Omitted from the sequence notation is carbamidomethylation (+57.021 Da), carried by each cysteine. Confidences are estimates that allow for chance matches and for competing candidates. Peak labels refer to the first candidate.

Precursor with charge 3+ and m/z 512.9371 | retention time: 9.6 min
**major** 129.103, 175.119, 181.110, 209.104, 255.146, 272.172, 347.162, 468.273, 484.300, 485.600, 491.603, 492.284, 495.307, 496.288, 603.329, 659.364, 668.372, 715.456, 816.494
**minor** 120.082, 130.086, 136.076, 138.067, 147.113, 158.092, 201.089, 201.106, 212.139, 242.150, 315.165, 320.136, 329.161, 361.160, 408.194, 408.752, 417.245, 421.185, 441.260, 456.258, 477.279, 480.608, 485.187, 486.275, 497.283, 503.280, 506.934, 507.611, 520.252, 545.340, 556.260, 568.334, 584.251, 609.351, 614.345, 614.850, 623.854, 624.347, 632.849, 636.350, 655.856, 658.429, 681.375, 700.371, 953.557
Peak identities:
158.092 → y1-NH3
175.119 → y1
181.110 → a2
209.104 → b2
320.136 → b3-H2O
361.160 → b6++
408.752 → y7++
417.245 → y3
421.185 → b4-CH4SO
468.273 → y8-H2O++
477.279 → y8++
485.187 → b4
491.603 → parent-CH4SO+++
506.934 → parent-H2O+++
520.252 → b5-CH4SO
545.340 → y4
556.260 → a5
584.251 → b5
655.856 → y11-H2O++
658.429 → y5
668.372 → y12-CH4SO++
700.371 → y12++
715.456 → y6
816.494 → y7
953.557 → y8
Top hit: HAEM(+15.99)VHTGLKLER
Assignment confidence: 99%
Alternatives: nothing close
Theoretical neutral mass: 1535.7878 Da
Matched intensity: 40%
Backbone bonds with an ion: 10 of 12
Protein match: Adenylyl cyclase-associated protein 1 (CAP1, Q01518)
Taxon: Homo sapiens
Observed mass: 1535.789 Da
Stretches of unproven order: E3-M4, L11-E12

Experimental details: The sample was sourced from Homo sapiens. Proteins were digested with trypsin. Instrument used: Q Exactive Plus. Fragmentation used: HCD.